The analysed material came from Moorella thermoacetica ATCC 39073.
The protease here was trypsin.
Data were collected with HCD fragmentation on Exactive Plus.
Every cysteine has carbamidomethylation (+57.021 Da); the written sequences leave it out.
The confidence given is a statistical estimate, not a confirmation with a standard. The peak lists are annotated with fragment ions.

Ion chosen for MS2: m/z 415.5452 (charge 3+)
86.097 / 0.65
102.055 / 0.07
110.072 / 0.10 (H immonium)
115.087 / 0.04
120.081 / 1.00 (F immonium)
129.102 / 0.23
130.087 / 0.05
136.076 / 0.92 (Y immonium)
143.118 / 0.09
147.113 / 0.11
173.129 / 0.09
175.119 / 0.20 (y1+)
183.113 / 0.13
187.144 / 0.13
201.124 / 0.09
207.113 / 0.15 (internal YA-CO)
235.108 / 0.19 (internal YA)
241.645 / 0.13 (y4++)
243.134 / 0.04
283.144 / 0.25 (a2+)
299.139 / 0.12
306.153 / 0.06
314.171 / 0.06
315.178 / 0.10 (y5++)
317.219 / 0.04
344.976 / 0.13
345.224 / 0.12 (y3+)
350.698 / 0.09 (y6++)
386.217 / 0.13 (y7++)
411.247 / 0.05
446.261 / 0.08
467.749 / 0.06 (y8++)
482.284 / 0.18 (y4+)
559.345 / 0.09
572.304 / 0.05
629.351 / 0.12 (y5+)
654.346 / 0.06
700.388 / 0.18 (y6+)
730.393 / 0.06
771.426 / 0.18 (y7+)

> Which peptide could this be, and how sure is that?
1) FYYAAFHAVR: confident, 99%
Probably mixed in: SKVQEIIEAVK, 3+, precursor 415.25. Ions: y1+ 147.113, y3+ 317.219, y4+ 446.261, y5+ 559.345, b5+ 572.304